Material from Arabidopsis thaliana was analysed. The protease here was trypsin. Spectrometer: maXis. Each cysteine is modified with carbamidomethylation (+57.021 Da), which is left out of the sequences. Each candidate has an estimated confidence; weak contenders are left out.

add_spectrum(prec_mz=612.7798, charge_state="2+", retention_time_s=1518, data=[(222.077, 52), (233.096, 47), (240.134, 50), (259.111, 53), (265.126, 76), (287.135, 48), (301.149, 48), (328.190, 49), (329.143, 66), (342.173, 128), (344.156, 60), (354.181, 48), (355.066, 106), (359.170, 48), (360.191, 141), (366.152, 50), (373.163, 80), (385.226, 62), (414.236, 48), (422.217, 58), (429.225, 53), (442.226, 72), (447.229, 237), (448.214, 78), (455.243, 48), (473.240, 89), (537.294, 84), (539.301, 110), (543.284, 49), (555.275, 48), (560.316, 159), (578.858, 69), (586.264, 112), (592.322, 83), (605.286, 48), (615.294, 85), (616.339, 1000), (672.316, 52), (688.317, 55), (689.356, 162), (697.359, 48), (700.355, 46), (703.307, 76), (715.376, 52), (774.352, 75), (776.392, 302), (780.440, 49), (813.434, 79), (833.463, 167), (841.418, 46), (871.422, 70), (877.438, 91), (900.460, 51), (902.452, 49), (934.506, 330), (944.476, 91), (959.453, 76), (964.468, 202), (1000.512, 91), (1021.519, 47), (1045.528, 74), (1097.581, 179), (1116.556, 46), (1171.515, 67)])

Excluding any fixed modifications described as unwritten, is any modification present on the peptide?
Modifications to report: none.

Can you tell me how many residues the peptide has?
12 residues long.

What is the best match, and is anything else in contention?
EMSTSELSGGAR
Estimated confidence: 0.99

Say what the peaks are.
233.10 -> a_2, 429.23 -> y_5-H2O, 447.23 -> y_5, 543.28 -> y_6-NH3, 560.32 -> y_6, 689.36 -> y_7, 776.39 -> y_8, 877.44 -> y_9, 964.47 -> y_10

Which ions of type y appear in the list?
y5, y6, y7, y8, y9 and y10.

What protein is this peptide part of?
Dynamin-related protein 3A (DRP3A, Q8S944), residues 385 to 396 (other genes whose proteins hold it: 7).

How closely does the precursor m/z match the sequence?
The calculated m/z is 612.7799, so the error is -0.1 ppm.

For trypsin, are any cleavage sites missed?
No.